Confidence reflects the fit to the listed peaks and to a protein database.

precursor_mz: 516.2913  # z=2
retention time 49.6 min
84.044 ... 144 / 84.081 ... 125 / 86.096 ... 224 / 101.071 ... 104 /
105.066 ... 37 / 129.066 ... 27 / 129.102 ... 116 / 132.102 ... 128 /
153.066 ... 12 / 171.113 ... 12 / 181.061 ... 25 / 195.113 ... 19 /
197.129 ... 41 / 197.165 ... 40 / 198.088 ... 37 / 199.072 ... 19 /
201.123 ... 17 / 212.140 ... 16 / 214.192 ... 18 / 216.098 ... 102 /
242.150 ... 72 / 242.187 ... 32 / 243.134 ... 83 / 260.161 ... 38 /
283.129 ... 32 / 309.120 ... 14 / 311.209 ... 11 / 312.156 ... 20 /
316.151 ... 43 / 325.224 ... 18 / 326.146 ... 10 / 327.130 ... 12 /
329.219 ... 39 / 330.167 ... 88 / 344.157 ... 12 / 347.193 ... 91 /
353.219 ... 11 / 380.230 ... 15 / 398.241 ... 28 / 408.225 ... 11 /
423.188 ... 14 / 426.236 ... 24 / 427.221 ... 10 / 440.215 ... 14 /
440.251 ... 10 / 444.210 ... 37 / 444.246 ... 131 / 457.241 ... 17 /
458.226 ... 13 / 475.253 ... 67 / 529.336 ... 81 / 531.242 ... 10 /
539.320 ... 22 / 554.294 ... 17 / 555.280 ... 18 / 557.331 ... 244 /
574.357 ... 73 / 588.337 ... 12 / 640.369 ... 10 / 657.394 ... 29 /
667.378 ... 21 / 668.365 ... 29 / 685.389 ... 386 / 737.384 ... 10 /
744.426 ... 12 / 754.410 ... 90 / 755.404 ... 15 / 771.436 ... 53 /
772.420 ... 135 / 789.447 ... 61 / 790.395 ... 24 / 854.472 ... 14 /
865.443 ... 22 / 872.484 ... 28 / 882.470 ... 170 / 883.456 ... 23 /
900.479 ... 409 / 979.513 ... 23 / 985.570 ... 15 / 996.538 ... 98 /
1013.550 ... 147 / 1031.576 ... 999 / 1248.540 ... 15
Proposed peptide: KISDIQSQL
Posterior probability: 99%
Runners-up: n/a
PTMs: none | Precursor mass error: +2.1 ppm | Share of listed intensity explained: 79% | Protein: ATP-dependent RNA helicase DDX18 (DDX18, Q9NVP1) | Organism: Homo sapiens | Neutral mass: 1030.568 Da
Identified fragments: y1 132.102, y2 260.161, y3 347.193, y4 475.253, y5 588.337, y7 790.395, b2 242.187, b3 329.219, b4 444.246, b5 557.331, b6 685.389, b7 772.420, b8 900.479, y2-H2O 242.150, y2-NH3 243.134, y3-NH3 330.167, y4-H2O 457.241, y4-NH3 458.226, b3-H2O 311.209, b4-H2O 426.236, b4-NH3 427.221, b5-H2O 539.320, b6-H2O 667.378, b6-NH3 668.365, b7-H2O 754.410, b8-H2O 882.470, b8-NH3 883.456, a2 214.192, a5 529.336, a6 657.394, a7 744.426, a8 872.484, p 1031.576, QS-H2O internal 198.088, IS internal 201.123, QS internal 216.098, ISD internal 316.151, QSQ-H2O internal 326.146, QSQ internal 344.157, SDIQ internal 444.210, immonium Q-NH3 84.044, immonium K-NH3 84.081, immonium L/I 86.096, immonium Q 101.071

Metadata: Species sampled: Homo sapiens. Keep in mind that nobody digested this sample with a protease before measuring it. Measurements were performed with Orbitrap Fusion as the instrument.